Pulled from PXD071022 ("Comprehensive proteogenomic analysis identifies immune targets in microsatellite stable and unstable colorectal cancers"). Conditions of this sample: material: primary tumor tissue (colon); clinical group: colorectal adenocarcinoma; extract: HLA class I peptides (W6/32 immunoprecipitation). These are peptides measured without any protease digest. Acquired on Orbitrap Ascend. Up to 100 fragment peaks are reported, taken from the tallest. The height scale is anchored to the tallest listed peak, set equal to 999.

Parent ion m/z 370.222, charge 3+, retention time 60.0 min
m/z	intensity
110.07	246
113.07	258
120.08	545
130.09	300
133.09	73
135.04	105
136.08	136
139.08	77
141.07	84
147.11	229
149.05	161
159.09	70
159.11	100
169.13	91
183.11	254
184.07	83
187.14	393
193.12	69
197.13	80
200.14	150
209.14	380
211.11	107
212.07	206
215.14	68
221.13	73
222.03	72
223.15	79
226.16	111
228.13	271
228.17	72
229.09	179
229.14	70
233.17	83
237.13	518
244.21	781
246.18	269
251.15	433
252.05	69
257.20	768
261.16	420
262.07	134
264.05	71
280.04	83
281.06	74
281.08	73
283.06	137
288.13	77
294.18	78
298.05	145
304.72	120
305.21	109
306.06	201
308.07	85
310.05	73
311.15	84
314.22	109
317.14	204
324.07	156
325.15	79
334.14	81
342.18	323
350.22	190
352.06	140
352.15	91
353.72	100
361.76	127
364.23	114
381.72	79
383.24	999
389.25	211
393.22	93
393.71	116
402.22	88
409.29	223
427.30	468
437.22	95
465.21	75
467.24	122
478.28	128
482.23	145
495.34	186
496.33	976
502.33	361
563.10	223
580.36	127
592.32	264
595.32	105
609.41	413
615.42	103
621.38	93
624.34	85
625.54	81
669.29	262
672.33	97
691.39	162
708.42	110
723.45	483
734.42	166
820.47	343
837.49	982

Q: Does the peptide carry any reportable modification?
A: No, there is none to report.

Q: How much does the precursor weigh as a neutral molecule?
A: With 1.00728 as the proton mass, (m/z − 1.00728) × 3 = 1107.644 Da.

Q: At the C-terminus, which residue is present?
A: Residue: lysine (K).

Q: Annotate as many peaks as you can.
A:
147.11,y1 +K
246.18,y2 +V
383.24,y3 +H
496.33,y4 +I
609.41,y5 +L
305.21,y5²⁺
723.45,y6 +N
837.49,y7 +N
130.09,y1-NH3
228.17,y2-H2O
353.72,y6-NH3²⁺
820.47,y7-NH3
141.07,b2-H2O
482.23,b5-H2O
595.32,b6-H2O
342.18,int. INN
350.22,int. IHV
364.23,int. LIH
478.28,int. NLIH
110.07,imm H

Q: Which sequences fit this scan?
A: GTINNLIHVK
Chance of being right: 0.99

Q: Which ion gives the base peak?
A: m/z 383.24 is y3: the last 3 residues (HVK), charge 1+.

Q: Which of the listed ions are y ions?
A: y1, y2, y3, y4, y5, y6 and y7.